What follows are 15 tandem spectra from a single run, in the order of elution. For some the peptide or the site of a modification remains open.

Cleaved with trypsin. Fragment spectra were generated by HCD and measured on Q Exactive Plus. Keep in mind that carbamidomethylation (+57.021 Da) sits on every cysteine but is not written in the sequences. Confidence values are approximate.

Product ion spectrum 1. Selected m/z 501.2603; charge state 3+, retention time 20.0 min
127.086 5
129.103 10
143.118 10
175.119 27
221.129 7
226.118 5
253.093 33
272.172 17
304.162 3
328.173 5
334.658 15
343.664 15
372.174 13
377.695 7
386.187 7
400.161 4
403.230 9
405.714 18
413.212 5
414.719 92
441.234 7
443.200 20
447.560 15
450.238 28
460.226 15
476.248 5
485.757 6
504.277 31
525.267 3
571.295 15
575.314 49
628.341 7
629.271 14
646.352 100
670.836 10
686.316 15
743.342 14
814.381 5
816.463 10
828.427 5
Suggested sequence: AEQQRISNATVER 85%; else another sequence or form 15%
Peak assignments:
mz,ion
175.119,y1
304.162,y2
403.230,y3
504.277,y4
575.314,y5

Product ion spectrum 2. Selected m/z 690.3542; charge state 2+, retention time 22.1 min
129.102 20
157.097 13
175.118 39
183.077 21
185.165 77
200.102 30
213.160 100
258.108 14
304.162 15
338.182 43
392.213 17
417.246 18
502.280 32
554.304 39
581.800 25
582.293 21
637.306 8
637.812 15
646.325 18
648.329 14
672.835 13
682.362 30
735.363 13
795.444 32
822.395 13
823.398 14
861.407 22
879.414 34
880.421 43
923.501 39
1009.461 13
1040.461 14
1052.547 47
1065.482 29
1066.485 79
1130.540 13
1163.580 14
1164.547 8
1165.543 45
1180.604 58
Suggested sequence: AQQEQLQHLER 99%
Peak assignments:
mz,ion
175.118,y1
304.162,y2
417.246,y3
554.304,y4
682.362,y5
795.444,y6
923.501,y7
1052.547,y8
1180.604,y9
200.102,b2
1163.580,y9-NH3
581.800,y9-H2O 2+
582.293,y9-NH3 2+
646.325,y10-NH3 2+
183.077,b2-NH3

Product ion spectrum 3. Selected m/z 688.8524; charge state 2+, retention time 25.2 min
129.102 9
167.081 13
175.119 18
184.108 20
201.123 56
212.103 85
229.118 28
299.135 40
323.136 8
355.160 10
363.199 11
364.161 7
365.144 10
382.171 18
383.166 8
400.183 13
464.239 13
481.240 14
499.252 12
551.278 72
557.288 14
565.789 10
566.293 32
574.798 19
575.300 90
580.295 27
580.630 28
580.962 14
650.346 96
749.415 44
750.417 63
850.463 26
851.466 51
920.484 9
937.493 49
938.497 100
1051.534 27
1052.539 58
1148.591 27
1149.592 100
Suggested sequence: VEPNSTVVSTSTR 99%
Peak assignments:
mz,ion
175.119,y1
363.199,y3
551.278,y5
650.346,y6
749.415,y7
850.463,y8
937.493,y9
1051.534,y10
1148.591,y11
574.798,y11 2+
229.118,b2
565.789,y11-H2O 2+
201.123,a2
299.135,int(PNS)
400.183,int(PNST)
499.252,int(PNSTV)

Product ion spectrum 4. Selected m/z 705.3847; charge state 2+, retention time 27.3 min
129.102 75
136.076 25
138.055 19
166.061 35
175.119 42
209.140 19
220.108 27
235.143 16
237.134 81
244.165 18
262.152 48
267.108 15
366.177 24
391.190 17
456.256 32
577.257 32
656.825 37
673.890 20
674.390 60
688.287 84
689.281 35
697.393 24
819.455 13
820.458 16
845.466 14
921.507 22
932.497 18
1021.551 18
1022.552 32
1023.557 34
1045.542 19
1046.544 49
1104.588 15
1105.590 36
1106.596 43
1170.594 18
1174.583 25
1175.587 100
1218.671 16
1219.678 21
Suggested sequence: KLM[+15.9949]TTTSELITR 90%
Peak assignments:
mz,ion
175.119,y1
819.455,y7
1021.551,y9
1104.588,y10-CH4SO

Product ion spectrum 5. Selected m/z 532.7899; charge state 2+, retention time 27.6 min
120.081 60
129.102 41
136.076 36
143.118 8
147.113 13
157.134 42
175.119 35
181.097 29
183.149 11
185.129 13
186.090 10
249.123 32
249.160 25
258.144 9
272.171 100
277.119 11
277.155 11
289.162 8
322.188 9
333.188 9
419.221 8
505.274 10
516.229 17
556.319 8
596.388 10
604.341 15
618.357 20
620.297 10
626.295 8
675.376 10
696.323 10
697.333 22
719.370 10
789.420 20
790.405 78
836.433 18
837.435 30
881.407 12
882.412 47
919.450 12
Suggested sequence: KTPLESFSR 60%; else another sequence or form 40%
Peak assignments:
mz,ion
175.119,y1
919.450,y8-NH3
120.081,imm. F

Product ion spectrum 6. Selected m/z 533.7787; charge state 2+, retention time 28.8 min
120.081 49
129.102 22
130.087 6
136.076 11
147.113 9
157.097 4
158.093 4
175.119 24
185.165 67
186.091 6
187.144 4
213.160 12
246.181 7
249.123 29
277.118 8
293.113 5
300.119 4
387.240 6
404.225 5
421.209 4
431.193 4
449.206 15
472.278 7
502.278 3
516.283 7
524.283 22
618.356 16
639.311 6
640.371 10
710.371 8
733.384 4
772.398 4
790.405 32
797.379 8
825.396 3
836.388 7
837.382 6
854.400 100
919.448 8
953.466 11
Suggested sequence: LVGGTDSYVR 99%
Peak assignments:
mz,ion
175.119,y1
524.283,y4
639.311,y5
797.379,y7
854.400,y8
953.466,y9
213.160,b2
158.093,y1-NH3
836.388,y8-H2O
837.382,y8-NH3
185.165,a2
129.102,int(VG-CO)
157.097,int(VG)
136.076,imm. Y

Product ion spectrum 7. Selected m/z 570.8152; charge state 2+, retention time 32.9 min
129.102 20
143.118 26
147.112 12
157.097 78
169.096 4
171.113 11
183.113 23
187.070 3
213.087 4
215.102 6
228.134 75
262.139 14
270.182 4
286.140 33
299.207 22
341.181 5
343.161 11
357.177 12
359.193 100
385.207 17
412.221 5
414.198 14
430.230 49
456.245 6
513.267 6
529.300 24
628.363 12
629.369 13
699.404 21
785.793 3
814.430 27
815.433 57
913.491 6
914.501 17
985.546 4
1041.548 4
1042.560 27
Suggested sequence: VGAVDAVVAPDK 99%
Peak assignments:
mz,ion
147.112,y1
262.139,y2
359.193,y3
430.230,y4
529.300,y5
628.363,y6
699.404,y7
814.430,y8
913.491,y9
1041.548,y11
157.097,b2
228.134,b3
513.267,b6
341.181,y3-H2O
412.221,y4-H2O
129.102,a2
143.118,int(AV-CO)
169.096,int(AP)
171.113,int(AV)
187.070,int(DA)
213.087,int(PD)
215.102,int(VD)
270.182,int(AVV)
286.140,int(AVD)
343.161,int(GAVD)
357.177,int(AVDA)
385.207,int(VDAV)

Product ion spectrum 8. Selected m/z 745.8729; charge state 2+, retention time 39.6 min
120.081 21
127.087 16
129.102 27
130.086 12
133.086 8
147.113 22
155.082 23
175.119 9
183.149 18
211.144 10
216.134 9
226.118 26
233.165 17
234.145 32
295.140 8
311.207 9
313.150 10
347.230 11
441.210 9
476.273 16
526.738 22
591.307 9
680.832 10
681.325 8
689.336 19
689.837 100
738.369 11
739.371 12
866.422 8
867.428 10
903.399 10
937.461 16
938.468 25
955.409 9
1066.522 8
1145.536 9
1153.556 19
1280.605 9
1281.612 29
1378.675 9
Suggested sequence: IPGASQAQFDELSK 99%
Peak assignments:
mz,ion
147.113,y1
234.145,y2
347.230,y3
476.273,y4
591.307,y5
738.369,y6
866.422,y7
937.461,y8
1280.605,y12
689.336,y13 2+
211.144,b2
129.102,y1-H2O
130.086,y1-NH3
216.134,y2-H2O
680.832,y13-NH3 2+
183.149,a2
226.118,int(PGA)
313.150,int(PGAS)
441.210,int(PGASQ)
120.081,imm. F

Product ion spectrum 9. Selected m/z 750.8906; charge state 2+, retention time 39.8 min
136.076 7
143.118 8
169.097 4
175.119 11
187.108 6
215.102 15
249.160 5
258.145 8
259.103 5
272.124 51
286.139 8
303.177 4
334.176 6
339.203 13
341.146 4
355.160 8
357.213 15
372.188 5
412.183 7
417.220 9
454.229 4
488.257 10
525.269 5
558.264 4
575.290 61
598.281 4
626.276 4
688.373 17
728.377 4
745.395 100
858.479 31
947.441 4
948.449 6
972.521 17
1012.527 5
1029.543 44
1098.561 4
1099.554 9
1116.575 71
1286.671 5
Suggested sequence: VDGLSGNLGISANQR 99%
Peak assignments:
mz,ion
175.119,y1
303.177,y2
417.220,y3
488.257,y4
575.290,y5
688.373,y6
745.395,y7
858.479,y8
972.521,y9
1029.543,y10
1116.575,y11
1286.671,y13
215.102,b2
272.124,b3
558.264,y5-NH3
1098.561,y11-H2O
1099.554,y11-NH3
454.229,b5-H2O
626.276,b7-NH3
187.108,a2
258.145,int(GLS)
259.103,int(SGN)
286.139,int(DGL)
372.188,int(LSGN)

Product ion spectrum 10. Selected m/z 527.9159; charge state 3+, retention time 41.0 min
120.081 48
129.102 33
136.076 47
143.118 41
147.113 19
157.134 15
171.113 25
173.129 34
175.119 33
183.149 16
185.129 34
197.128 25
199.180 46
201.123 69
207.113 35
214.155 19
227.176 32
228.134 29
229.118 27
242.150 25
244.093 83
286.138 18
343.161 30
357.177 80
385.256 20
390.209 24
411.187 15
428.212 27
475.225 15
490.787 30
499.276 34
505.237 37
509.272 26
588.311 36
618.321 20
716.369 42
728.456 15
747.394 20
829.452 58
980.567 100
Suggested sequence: DIVYTENELDSQR 90%
Peak assignments:
mz,ion
175.119,y1
390.209,y3
505.237,y4
618.321,y5
229.118,b2
201.123,a2
136.076,imm. Y

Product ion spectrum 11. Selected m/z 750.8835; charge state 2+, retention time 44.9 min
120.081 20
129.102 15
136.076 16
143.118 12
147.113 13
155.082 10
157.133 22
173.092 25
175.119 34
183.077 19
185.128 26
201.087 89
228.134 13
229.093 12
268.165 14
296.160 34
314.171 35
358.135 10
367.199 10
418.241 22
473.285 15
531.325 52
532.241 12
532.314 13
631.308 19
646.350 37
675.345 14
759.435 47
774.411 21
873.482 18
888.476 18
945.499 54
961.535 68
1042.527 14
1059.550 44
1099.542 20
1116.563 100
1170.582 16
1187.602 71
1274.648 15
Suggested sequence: EALAGNGELDLSGVR 99%
Peak assignments:
mz,ion
175.119,y1
418.241,y4
531.325,y5
646.350,y6
759.435,y7
888.476,y8
945.499,y9
1059.550,y10
1116.563,y11
1187.602,y12
201.087,b2
314.171,b3
1099.542,y11-NH3
183.077,b2-H2O
296.160,b3-H2O
367.199,b4-H2O
173.092,a2
157.133,int(AL-CO)
185.128,int(AL)
229.093,int(GNG)
358.135,int(GNGE)
Probable co-eluting peptide: VQSQWVVSDGQLR (2+, m/z 751.39): b2 228.134, y4 473.285, y6 675.345, y7 774.411, y8 873.482, y11 1274.648

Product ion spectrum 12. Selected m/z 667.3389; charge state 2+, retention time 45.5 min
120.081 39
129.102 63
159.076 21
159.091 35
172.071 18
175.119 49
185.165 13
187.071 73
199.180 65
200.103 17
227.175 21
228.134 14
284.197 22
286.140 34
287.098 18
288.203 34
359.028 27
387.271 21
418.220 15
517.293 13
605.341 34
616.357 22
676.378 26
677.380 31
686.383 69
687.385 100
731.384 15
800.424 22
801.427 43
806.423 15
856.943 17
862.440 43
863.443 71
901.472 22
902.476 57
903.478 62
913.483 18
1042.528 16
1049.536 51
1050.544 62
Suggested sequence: GEVFTNPSDVLR 99%
Peak assignments:
mz,ion
175.119,y1
288.203,y2
387.271,y3
686.383,y6
800.424,y7
901.472,y8
187.071,b2
286.140,b3
159.076,a2
120.081,imm. F

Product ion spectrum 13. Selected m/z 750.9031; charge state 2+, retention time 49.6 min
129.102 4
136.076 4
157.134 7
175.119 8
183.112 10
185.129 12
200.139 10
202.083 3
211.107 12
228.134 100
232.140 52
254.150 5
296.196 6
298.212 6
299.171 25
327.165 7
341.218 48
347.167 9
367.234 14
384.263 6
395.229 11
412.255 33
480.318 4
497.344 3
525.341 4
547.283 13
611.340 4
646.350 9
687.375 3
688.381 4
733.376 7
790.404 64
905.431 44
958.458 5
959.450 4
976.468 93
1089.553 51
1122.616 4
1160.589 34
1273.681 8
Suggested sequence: LNLAIADGSVTVDGR 99%
Peak assignments:
mz,ion
175.119,y1
232.140,y2
347.167,y3
547.283,y5
646.350,y6
733.376,y7
790.404,y8
905.431,y9
976.468,y10
1089.553,y11
1160.589,y12
1273.681,y13
228.134,b2
341.218,b3
412.255,b4
525.341,b5
958.458,y10-H2O
959.450,y10-NH3
211.107,b2-NH3
395.229,b4-NH3
200.139,a2
384.263,a4
497.344,a5
157.134,int(LA-CO)
185.129,int(LA)
298.212,int(LAI)
299.171,int(NLA)

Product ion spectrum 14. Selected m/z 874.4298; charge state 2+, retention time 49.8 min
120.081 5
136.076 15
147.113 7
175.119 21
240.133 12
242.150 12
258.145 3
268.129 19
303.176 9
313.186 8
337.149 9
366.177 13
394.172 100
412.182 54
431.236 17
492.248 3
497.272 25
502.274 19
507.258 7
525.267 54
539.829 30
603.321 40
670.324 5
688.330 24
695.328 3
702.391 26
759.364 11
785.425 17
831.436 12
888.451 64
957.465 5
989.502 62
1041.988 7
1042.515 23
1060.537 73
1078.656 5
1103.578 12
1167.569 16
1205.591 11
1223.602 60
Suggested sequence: [-17.0265]-QGVSGLYATAEVSAQQR 99%
Peak assignments:
mz,ion
175.119,y1
303.176,y2
431.236,y3
502.274,y4
888.451,y8
989.502,y9
1060.537,y10
1223.602,y11
268.129,b3
412.182,b5
525.267,b6
688.330,b7
759.364,b8
1205.591,y11-H2O
337.149,b4-H2O
394.172,b5-H2O
507.258,b6-H2O
670.324,b7-H2O
240.133,a3
497.272,a6
258.145,int(SGL)
136.076,imm. Y

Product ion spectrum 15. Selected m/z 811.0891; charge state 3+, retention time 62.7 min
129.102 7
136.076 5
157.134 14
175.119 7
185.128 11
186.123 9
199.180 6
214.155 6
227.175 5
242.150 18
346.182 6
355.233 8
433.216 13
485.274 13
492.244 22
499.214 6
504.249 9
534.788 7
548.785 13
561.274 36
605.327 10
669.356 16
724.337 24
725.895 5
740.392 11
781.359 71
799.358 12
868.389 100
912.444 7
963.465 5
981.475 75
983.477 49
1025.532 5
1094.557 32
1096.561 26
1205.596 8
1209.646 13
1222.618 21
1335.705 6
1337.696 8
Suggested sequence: ALGKDPSAAGDILQILSGYGASGNR 99%
Peak assignments:
mz,ion
175.119,y1
346.182,y3
433.216,y4
504.249,y5
561.274,y6
724.337,y7
781.359,y8
868.389,y9
981.475,y10
1094.557,y11
1222.618,y12
1335.705,y13
185.128,b2
242.150,b3
485.274,b5
669.356,b7
740.392,b8
983.477,b11
492.244,b11 2+
1096.561,b12
548.785,b12 2+
1209.646,b13
605.327,b13 2+
1337.696,b14
725.895,b15 2+
963.465,y10-H2O
1205.596,y12-NH3
157.134,a2
214.155,a3
186.123,int(GK)
199.180,int(IL-CO)
227.175,int(IL)
355.233,int(ILQ)
499.214,int(PSAAGD)
136.076,imm. Y